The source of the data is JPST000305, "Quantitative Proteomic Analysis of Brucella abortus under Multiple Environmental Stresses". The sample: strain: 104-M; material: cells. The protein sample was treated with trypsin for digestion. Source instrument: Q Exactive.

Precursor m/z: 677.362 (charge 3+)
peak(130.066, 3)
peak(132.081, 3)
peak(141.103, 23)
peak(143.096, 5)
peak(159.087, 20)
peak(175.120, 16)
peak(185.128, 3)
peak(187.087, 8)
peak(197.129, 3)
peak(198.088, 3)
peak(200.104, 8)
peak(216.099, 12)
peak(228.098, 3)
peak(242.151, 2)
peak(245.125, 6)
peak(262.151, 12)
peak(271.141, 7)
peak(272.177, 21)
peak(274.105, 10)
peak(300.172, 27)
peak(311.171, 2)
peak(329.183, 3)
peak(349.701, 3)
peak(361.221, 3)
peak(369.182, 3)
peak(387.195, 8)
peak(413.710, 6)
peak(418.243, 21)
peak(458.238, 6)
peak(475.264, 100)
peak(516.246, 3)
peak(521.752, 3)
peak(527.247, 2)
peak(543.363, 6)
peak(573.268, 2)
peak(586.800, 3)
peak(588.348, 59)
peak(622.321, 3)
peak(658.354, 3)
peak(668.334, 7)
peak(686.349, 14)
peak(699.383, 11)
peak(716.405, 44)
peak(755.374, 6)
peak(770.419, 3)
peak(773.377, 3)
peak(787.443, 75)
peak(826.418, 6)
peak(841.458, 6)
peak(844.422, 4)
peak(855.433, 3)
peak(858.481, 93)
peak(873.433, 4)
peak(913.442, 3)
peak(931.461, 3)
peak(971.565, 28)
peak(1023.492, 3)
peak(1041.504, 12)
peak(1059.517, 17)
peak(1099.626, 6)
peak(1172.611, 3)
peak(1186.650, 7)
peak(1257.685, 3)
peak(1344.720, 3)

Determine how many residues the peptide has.
Peptide length = 20 residues.

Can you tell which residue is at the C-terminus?
Residue: arginine (R).

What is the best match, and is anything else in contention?
LWSEGLSASQIAAQLGGVSR, high

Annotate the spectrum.
175.120: y1
262.151: y2
361.221: y3
418.243: y4
475.264: y5
588.348: y6
716.405: y7
787.443: y8
858.481: y9
971.565: y10
1099.626: y11
1186.650: y12
1257.685: y13
1344.720: y14
300.172: b2
516.246: b4
573.268: b5
686.349: b6
773.377: b7
844.422: b8
931.461: b9
1059.517: b10
1172.611: b11
245.125: y2-NH3
458.238: y5-NH3
699.383: y7-NH3
349.701: y7-H2O^2
770.419: y8-NH3
841.458: y9-NH3
668.334: b6-H2O
755.374: b7-H2O
826.418: b8-H2O
913.442: b9-H2O
1041.504: b10-H2O
272.177: a2
658.354: a6
185.128: internal-IA
198.088: internal-SQ-H2O
200.104: internal-AQ
216.099: internal-SQ
242.151: internal-QI
271.141: internal-AAQ
274.105: internal-SEG
311.171: internal-SQI-H2O
329.183: internal-SQI

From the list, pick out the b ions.
b2, b4, b5, b6, b7, b8, b9, b10 and b11.

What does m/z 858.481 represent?
Peak m/z 858.481 -> y9: the last 9 residues (AAQLGGVSR), charge 1+.

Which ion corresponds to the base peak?
m/z 475.264 is labelled y5, which refers to the last 5 residues (GGVSR), charge 1+.